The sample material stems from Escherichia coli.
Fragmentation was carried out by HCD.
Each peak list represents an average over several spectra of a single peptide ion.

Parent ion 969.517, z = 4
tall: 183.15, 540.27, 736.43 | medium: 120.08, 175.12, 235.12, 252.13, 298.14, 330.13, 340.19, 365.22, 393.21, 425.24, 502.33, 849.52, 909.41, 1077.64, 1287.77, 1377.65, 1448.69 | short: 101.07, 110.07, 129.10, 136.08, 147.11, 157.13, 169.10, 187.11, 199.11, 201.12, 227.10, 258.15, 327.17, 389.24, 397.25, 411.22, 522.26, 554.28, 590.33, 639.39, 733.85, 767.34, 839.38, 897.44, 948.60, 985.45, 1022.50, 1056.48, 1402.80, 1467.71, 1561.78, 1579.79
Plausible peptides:
  EPALFAGLDHATGDAIIPIDVDLQDPIEVIPHLIEK, probability 0.90
Mods: none
Elemental formula: C177H280N42O55
Theoretical neutral mass: 3874.0404 Da
Cleavages seen: 15 of 35
From protein: Prophage bactoprenol glucosyl transferase homolog (yfdH, P77293)
Protein's organism: Escherichia coli
Order not fixed by the main ion series: E1-P2, F5-A15, I17-Q24, P26-I27, I34-E35
Assigned peaks:
Q immonium 101.07
H immonium 110.07
F immonium 120.08
y1-H2O 129.10
y1 147.11
internal PA 169.10
a2 199.11
b2 227.10
internal PH 235.12
y2-H2O 258.15
b3 298.14
internal DVD 330.13
internal PIE 340.19
y3 389.24
b4-H2O 393.21
b4 411.22
internal PIDV 425.24
y4 502.33
internal PIDVD 540.27
internal PHLIE 590.33
y5 639.39
b15^2 733.85
y6 736.43
y7 849.52
y8 948.60
y9 1077.64
y11 1287.77
b14-H2O 1377.65
y12 1402.80
b15-H2O 1448.69
b16-H2O 1561.78
b16 1579.79